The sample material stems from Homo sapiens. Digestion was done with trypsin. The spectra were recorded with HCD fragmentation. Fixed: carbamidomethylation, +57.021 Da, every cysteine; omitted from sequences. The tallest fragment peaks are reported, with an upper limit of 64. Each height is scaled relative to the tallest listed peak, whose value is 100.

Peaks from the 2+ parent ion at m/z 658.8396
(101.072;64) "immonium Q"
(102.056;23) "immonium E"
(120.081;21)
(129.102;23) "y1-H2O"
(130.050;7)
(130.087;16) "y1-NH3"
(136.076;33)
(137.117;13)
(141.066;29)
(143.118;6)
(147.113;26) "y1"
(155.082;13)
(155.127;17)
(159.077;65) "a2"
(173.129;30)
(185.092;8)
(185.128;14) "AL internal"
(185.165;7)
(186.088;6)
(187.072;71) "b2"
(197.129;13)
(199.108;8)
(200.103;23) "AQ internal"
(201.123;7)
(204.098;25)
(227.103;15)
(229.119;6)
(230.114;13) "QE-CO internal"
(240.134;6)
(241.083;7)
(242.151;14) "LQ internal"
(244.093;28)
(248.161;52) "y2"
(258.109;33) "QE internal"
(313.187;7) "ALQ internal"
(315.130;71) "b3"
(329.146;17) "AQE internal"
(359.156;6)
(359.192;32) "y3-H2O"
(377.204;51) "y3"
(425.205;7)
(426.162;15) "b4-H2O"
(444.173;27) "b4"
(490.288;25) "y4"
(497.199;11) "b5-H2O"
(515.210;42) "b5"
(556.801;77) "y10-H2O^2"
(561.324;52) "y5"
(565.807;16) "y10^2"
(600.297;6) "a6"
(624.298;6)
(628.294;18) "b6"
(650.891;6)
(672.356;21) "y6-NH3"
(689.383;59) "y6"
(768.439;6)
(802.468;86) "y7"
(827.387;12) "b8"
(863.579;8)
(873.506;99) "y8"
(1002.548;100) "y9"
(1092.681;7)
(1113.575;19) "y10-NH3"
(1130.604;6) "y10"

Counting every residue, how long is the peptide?
Peptide length = 12 residues.

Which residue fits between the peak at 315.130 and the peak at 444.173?
The residue matching the gap of 129.043 is glutamate (E), residue mass 129.043.

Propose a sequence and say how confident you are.
#1 N(deam)AQEALQAIETK (confident)

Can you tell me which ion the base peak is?
Ion y9 is the peak at m/z 1002.548: the last 9 residues (EALQAIETK), charge 1+.